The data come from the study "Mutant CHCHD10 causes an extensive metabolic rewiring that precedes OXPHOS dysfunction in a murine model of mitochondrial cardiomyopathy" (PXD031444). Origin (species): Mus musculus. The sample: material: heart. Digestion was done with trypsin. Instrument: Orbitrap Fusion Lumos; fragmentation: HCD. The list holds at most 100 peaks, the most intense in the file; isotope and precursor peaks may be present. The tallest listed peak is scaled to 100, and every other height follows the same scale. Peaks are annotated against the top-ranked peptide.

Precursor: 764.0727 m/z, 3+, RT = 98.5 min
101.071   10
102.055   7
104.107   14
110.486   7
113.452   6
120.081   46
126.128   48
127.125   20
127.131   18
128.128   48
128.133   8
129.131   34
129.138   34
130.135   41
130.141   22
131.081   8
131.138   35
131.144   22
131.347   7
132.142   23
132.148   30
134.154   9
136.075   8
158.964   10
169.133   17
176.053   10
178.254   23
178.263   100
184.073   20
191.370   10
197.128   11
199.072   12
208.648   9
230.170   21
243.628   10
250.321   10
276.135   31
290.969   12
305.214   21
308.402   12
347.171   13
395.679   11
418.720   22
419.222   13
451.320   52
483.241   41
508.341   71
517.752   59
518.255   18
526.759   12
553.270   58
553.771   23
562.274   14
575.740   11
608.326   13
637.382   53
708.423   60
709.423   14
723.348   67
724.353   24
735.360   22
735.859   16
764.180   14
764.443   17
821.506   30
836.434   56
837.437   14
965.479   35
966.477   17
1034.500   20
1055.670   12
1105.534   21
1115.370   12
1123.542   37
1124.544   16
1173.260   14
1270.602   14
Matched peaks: 451.320 = y1; 508.341 = y2; 637.382 = y3; 708.423 = y4; 821.506 = y5; 608.326 = b3; 723.348 = b4; 836.434 = b5; 965.479 = b6; 1123.542 = b8; 1270.602 = b9; 1034.500 = b7-18; 1105.534 = b8-18; 276.135 = internal FQ; 347.171 = internal AFQ; 101.071 = Q immonium; 102.055 = E immonium; 120.081 = F immonium; 305.214 = whole tag; 126.128 = reporter ion; 127.125 = reporter ion; 127.131 = reporter ion; 128.128 = reporter ion; 128.133 = reporter ion; 129.131 = reporter ion; 129.138 = reporter ion; 130.135 = reporter ion; 130.141 = reporter ion; 131.138 = reporter ion; 131.144 = reporter ion; 132.142 = reporter ion; 132.148 = reporter ion; 134.154 = reporter ion; 709.423 = y4 13C; 724.353 = b4 13C; 837.437 = b5 13C; 966.477 = b6 13C; 1124.544 = b8 13C
Best match: [TMTpro]-TSDDIESAFQALAEGK[TMTpro] (high)
PTMs: a TMTpro tag on the N-terminus and a TMTpro tag on K16
Molecular formula: C87[13C]14H162N20[15N]4O35
Monoisotopic mass: 2289.1986 Da
Explained intensity: 61%
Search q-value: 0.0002
Protein match: Spectrin alpha chain, erythrocytic 1 (Spta1, P08032)
Order not fixed by the main ion series: T1-D3, S7-A8, Q10-A11